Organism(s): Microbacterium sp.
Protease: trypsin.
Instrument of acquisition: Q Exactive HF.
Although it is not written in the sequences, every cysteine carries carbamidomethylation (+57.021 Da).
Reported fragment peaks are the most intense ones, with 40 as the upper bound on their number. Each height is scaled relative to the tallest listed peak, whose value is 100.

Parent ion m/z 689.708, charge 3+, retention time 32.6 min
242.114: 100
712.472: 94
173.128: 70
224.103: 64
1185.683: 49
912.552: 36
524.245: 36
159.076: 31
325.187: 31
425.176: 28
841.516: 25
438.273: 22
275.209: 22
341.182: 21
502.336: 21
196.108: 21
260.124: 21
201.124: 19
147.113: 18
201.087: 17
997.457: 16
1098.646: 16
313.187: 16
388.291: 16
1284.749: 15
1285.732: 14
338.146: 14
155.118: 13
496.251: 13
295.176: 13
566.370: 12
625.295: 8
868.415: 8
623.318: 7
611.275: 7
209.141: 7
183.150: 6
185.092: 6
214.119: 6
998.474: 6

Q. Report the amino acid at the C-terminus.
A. Lysine (K).

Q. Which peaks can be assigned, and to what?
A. 147.113 = y1, 159.076 = b2, 173.128 = internal TV-28, 201.087 = internal AE, 201.124 = internal TV, 242.114 = b3-18, 260.124 = b3, 275.209 = y2, 325.187 = internal PLN, 338.146 = internal AEH, 341.182 = b4-18, 388.291 = y3, 425.176 = internal SAEH, 438.273 = internal PLNL, 502.336 = y4, 566.370 = internal PLNLK, 712.472 = y6, 841.516 = y7, 912.552 = y8, 1098.646 = y10, 1185.683 = y11, 1284.749 = y12

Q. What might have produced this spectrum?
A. GTTVSAEHVSSVAEPLNLKK [0.99]

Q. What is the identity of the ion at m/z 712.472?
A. The peak at m/z 712.472 belongs to y6, i.e. the last 6 residues (PLNLKK), charge 1+.

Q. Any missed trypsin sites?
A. 1, namely after K19.

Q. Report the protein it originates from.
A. Inosine-5-monophosphate dehydrogenase (RSA3_10150, A0A147F762, Microbacterium testaceum), residues 161 to 180; the same sequence is also encoded elsewhere (other genes: 3).